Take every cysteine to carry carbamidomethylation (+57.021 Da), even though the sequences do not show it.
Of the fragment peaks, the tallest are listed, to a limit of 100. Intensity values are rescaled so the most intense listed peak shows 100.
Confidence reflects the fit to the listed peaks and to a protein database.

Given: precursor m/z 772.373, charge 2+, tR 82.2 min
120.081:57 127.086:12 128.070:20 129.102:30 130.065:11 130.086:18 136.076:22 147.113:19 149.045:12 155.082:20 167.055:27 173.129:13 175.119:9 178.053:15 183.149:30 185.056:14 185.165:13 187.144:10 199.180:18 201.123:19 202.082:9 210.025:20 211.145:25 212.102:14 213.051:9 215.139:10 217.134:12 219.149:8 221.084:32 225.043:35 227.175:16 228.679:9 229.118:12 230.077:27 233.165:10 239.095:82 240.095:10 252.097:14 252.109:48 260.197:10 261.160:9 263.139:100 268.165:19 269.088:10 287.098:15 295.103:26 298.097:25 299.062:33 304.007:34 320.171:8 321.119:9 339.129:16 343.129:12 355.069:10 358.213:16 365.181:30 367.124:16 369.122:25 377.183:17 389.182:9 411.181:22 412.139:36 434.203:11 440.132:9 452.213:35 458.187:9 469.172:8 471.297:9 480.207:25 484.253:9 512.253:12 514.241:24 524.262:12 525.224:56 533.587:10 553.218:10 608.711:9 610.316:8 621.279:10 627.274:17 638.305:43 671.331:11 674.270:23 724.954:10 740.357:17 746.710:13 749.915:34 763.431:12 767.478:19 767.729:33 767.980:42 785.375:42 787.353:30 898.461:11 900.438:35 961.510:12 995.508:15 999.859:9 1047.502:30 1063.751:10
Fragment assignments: {"y2": 263.139, "y3": 377.183, "y4": 514.241, "y5": 674.270, "y6": 787.353, "y7": 900.438, "y8": 1047.502, "y8²⁺": 524.262, "b2": 230.077, "b3": 287.098, "b2-NH3": 213.051, "b3-H2O": 269.088, "b4-NH3": 367.124, "b5-NH3": 480.207, "b6-NH3": 627.274, "b7-NH3": 740.357, "a2": 202.082, "int GPL": 268.165, "int PLF": 358.213, "int LCH": 411.181, "int CHN": 412.139, "int PLFI": 471.297, "int LCHN": 525.224, "Imm-F": 120.081}
Match: DNGPLFILCHNPF 99%
Modifications: only the fixed ones; Chemical formula: C71H102N18O19S; Theoretical neutral mass: 1542.7289 Da; Explained intensity: 31%; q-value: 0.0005; Protein: NACHT, LRR and PYD domains-containing protein 9 (NLRP9, Q7RTR0); Residues: 326-338; Organism: Homo sapiens; Measured neutral mass: 1542.731 Da; Cleavage: one end was not made by the enzyme

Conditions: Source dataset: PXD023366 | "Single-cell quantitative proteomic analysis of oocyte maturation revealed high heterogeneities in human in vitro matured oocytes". In terms of species, the sample is from Homo sapiens. Conditions of this sample: material: oocyte (single cell); time: metaphase II; treatment: in vitro maturation. Proteins were digested with trypsin. The peptide ions were fragmented by HCD; the mass spectrometer was Q Exactive HF.